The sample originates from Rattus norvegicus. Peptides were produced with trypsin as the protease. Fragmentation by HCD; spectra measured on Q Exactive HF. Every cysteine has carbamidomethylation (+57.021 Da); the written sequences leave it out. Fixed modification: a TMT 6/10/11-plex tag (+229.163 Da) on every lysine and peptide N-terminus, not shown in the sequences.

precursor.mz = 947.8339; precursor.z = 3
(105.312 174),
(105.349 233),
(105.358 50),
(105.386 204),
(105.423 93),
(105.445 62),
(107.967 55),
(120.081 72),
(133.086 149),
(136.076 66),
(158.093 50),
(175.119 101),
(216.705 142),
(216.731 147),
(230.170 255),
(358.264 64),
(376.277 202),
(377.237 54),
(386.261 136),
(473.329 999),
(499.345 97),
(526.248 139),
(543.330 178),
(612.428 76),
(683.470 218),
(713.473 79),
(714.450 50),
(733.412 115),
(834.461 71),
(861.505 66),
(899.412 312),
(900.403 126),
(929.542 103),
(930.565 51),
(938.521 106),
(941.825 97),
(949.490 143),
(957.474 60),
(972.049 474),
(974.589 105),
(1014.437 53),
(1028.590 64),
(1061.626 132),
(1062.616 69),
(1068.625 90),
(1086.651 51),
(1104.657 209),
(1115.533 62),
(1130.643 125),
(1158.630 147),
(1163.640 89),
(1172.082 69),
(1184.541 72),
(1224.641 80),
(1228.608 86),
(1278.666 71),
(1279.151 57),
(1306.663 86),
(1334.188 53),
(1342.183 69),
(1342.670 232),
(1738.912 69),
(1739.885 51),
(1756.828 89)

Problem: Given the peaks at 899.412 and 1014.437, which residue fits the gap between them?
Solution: The interval measures 115.025 and matches aspartate (D), residue mass 115.027.

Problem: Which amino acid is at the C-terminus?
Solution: Residue: arginine (R).

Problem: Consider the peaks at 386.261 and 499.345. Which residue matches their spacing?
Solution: That is a gap of 113.084, so it matches leucine or isoleucine (L/I) (residue mass 113.084).

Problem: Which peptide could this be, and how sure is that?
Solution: GVILTSERPGIFSAGLDLMEMYGR
Posterior probability: 0.99
Runners-up: nothing close

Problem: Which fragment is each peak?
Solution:
| m/z | ion |
|---|---|
| 120.081 | imm(F) |
| 136.076 | imm(Y) |
| 158.093 | y1-17 |
| 175.119 | y1 |
| 230.170 | cleaved tag |
| 358.264 | a2 |
| 386.261 | b2 |
| 499.345 | b3 |
| 526.248 | y4 |
| 543.330 | b8(2+) |
| 612.428 | b4 |
| 713.473 | b5 |
| 899.412 | y7 |
| 929.542 | b7 |
| 941.825 | precursor-18(3+) |
| 972.049 | b17(2+) |
| 1014.437 | y8 |
| 1028.590 | b18(2+) |
| 1068.625 | b8-17 |
| 1115.533 | y20(2+) |
| 1158.630 | b20(2+) |
| 1172.082 | y21(2+) |
| 1184.541 | y10 |
| 1228.608 | y22(2+) |
| 1334.188 | b23(2+) |
| 1756.828 | y16 |

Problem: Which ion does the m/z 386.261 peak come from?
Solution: The peak at m/z 386.261 comes from b2, that is, the first 2 residues (GV), charge 1+.

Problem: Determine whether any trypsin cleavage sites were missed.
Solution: None present.

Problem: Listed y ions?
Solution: y1, y4, y7, y8, y10, y16, y20, y21 and y22.

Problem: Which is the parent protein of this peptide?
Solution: Enoyl-CoA delta isomerase 1, mitochondrial (Eci1, P23965), residues 80 to 103.